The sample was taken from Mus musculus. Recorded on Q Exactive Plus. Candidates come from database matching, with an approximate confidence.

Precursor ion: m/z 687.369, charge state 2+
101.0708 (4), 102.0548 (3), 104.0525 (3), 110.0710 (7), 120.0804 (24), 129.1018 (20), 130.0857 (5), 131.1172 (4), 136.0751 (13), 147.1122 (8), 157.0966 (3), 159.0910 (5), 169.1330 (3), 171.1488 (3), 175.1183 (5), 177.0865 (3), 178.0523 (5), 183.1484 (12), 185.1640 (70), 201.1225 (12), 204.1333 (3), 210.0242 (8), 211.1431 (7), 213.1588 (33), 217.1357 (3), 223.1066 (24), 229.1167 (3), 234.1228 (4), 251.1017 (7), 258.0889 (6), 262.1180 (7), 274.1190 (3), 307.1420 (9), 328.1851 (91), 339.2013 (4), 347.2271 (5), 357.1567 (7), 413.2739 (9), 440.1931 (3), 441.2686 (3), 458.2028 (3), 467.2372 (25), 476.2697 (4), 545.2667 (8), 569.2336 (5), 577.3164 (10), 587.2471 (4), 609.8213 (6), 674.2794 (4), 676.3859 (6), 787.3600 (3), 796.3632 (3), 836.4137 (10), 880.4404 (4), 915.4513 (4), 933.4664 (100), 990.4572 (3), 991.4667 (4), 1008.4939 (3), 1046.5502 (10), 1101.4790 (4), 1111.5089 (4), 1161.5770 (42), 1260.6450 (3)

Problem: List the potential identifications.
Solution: LVDLPC[+57.0215]VTESLK
Confidence: 99%

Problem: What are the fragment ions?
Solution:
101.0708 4 ?
102.0548 3 E immonium
104.0525 3 ?
110.0710 7 ?
120.0804 24 ?
129.1018 20 y(1)-H2O
130.0857 5 y(1)-NH3
131.1172 4 ?
136.0751 13 ?
147.1122 8 y(1)
157.0966 3 ?
159.0910 5 ?
169.1330 3 ?
171.1488 3 ?
175.1183 5 ?
177.0865 3 ?
178.0523 5 ?
183.1484 12 int. LP-CO
185.1640 70 a(2)
201.1225 12 int. VT
204.1333 3 ?
210.0242 8 ?
211.1431 7 int. LP
213.1588 33 b(2)
217.1357 3 ?
223.1066 24 ?
229.1167 3 int. DL
234.1228 4 ?
251.1017 7 ?
258.0889 6 int. PC[+57.0215]
262.1180 7 ?
274.1190 3 ?
307.1420 9 ?
328.1851 91 b(3)
339.2013 4 ?
347.2271 5 y(3)
357.1567 7 int. PC[+57.0215]V
413.2739 9 a(4)
440.1931 3 ?
441.2686 3 b(4)
458.2028 3 int. PC[+57.0215]VT
467.2372 25 y(8)++
476.2697 4 y(4)
545.2667 8 ?
569.2336 5 ?
577.3164 10 y(5)
587.2471 4 int. PC[+57.0215]VTE
609.8213 6 ?
674.2794 4 int. PC[+57.0215]VTES
676.3859 6 y(6)
787.3600 3 ?
796.3632 3 ?
836.4137 10 y(7)
880.4404 4 ?
915.4513 4 y(8)-H2O
933.4664 100 y(8)
990.4572 3 ?
991.4667 4 ?
1008.4939 3 ?
1046.5502 10 y(9)
1101.4790 4 ?
1111.5089 4 ?
1161.5770 42 y(10)
1260.6450 3 y(11)

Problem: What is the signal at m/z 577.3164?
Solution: The ion y(5) accounts for m/z 577.3164: the last 5 residues (TESLK), charge 1+.

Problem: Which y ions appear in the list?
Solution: y1, y3, y4, y5, y6, y7, y8, y9, y10 and y11.

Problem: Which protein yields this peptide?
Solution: Transcription initiation factor TFIID subunit 7 (Taf7, Q9R1C0), residues 67 to 78.